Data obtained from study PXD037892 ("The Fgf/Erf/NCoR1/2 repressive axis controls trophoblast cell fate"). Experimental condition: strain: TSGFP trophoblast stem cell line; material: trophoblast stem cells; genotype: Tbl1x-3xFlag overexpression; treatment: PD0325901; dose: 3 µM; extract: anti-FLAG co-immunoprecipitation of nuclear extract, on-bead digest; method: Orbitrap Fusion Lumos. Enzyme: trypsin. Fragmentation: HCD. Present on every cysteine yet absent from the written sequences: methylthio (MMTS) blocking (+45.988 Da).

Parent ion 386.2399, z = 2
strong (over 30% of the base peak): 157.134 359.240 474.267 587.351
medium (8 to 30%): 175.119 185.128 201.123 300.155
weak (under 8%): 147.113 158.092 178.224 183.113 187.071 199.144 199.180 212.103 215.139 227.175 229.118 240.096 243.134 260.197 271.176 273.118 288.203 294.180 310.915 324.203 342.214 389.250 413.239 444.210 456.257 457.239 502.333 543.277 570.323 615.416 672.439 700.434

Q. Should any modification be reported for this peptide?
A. Negative.

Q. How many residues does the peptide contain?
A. 7 amino acid residues.

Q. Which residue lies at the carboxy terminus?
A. Arginine (R).

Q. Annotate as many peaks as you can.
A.
175.12	y1
288.20	y2
359.24	y3
474.27	y4
587.35	y5
294.18	y5(2+)
700.43	y6
185.13	b2
413.24	b4
158.09	y1-NH3
271.18	y2-NH3
342.21	y3-NH3
456.26	y4-H2O
457.24	y4-NH3
570.32	y5-NH3
157.13	a2
187.07	internal-DA
199.18	internal-LI-CO
201.12	internal-ID-CO
227.18	internal-LI
229.12	internal-ID
300.16	internal-IDA

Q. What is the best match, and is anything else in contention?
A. ALIDALR (0.99)

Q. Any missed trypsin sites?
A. No, none.

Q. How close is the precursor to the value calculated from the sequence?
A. That is an error of +0.3 ppm, since the calculated m/z is 386.2398.

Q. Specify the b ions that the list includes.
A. b2 and b4.

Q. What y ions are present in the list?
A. y1, y2, y3, y4, y5 and y6.